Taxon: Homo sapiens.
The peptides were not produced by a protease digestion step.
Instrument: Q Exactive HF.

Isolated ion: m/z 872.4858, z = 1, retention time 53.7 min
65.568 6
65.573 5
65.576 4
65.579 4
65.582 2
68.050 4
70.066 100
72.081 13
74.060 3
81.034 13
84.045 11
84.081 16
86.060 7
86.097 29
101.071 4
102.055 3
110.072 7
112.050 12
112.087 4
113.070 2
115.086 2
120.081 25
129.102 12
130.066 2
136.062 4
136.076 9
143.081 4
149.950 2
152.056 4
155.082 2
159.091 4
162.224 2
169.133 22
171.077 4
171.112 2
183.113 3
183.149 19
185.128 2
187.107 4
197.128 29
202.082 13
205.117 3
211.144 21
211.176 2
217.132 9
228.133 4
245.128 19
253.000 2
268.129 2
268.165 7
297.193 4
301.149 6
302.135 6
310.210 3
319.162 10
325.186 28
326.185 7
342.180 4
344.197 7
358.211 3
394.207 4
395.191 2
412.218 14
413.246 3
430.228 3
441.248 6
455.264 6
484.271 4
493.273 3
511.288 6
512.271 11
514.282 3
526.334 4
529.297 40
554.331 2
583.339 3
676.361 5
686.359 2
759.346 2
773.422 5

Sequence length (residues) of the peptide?
It contains 8 residues.

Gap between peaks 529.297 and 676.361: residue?
Gap: 147.064 | Match: phenylalanine (F) | Residue mass: 147.068

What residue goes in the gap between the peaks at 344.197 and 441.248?
A gap of 97.051 fits proline (P), residue mass 97.053.

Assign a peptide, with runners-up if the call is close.
VPFPLNSV (confidence 0.99)

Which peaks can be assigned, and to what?
y2 +SV at 205.117; y3 +N at 319.162; y5 +PL at 529.297; y6 +F at 676.361; y7 +P at 773.422; b2 +VP at 197.128; b3 +F at 344.197; b4 +P at 441.248; b5 +L at 554.331; y2-H2O at 187.107; y3-H2O at 301.149; y5-H2O at 511.288; y5-NH3 at 512.271; a2 at 169.133; a5 at 526.334; int(PL-CO) at 183.149; int(NS) at 202.082; int(PL) at 211.144; int(PF-CO) at 217.132; int(LN) at 228.133; int(PF) at 245.128; int(PLN) at 325.186; int(PFP) at 342.180; int(FPL) at 358.211; int(PLNS) at 412.218; int(PFPL) at 455.264; imm(P) at 70.066; imm(V) at 72.081; imm(L/I) at 86.097; imm(F) at 120.081

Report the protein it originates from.
GPI ethanolamine phosphate transferase 1 (PIGN, O95427), residues 334 to 341.